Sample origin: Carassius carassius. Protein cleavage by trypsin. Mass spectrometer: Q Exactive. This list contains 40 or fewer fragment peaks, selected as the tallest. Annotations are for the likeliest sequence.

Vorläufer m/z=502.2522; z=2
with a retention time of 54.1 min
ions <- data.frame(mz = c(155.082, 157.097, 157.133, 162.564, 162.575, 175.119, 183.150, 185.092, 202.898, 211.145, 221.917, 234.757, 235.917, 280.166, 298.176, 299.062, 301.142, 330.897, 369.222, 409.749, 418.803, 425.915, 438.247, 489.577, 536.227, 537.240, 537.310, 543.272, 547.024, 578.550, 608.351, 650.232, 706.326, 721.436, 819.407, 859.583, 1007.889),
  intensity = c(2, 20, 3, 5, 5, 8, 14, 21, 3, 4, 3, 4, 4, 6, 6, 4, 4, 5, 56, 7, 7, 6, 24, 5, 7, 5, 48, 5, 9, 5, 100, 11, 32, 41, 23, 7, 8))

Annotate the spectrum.
m/z 175.119: y(1)
m/z 369.222: y(3)
m/z 536.227: y(4)
m/z 706.326: y(6)
m/z 819.407: y(7)
m/z 185.092: b(2)
m/z 298.176: b(3)
m/z 438.247: y(4)-H3PO4
m/z 608.351: y(6)-H3PO4
m/z 721.436: y(7)-H3PO4
m/z 409.749: y(8)-H3PO4²⁺
m/z 280.166: b(3)-H2O
m/z 157.097: a(2)
m/z 183.150: PI-CO internal
m/z 211.145: PI internal

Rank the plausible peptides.
SPIAVS[+79.9663]PPR
Posterior probability: 99%

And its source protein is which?
Tumor suppressor candidate 5 homolog (LOC113046889, A0A6P6JVG9, Carassius auratus), residues 94 to 102.

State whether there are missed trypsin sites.
It has none.